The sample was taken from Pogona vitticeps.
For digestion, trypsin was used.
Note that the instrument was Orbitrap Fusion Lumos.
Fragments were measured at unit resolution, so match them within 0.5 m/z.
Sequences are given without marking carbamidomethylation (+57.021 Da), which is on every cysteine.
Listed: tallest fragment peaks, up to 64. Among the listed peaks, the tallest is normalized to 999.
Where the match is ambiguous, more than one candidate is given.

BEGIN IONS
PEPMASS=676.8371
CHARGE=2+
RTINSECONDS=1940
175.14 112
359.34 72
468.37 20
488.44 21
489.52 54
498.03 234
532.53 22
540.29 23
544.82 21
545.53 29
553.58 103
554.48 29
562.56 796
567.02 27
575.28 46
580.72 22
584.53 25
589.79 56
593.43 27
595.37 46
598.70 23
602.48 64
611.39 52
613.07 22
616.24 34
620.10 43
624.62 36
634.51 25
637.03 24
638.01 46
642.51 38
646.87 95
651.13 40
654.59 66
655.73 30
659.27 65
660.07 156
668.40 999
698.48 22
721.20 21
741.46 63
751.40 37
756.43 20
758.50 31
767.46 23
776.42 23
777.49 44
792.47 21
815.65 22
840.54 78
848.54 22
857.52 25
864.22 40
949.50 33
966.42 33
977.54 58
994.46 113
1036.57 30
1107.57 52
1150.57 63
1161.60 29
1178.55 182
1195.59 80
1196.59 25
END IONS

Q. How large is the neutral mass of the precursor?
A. First m/z − 1.00728, then × 2: 1351.660 Da.

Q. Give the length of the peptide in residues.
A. Length: 11 residues.

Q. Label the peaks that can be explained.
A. 175.14 y1 +R, 488.44 y4 +ELA, 602.48 y5 +N, 758.50 y6 +R, 857.52 y7 +V, 562.56 y9^2+ +EH, 595.37 b5, 751.40 b6 +R, 1107.57 b9 +NEL, 1178.55 b10 +A, 741.46 y6-NH3, 840.54 y7-NH3, 553.58 y9-H2O^2+, 848.54 b7-NH3, 1161.60 b10-NH3, 468.37 a4, 498.03 y8^2+ or b8^2+, 994.46 b8 or y8

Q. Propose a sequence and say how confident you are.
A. NDEHVRNELAR
Confidence: 0.99

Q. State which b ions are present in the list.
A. b5, b6, b9 and b10.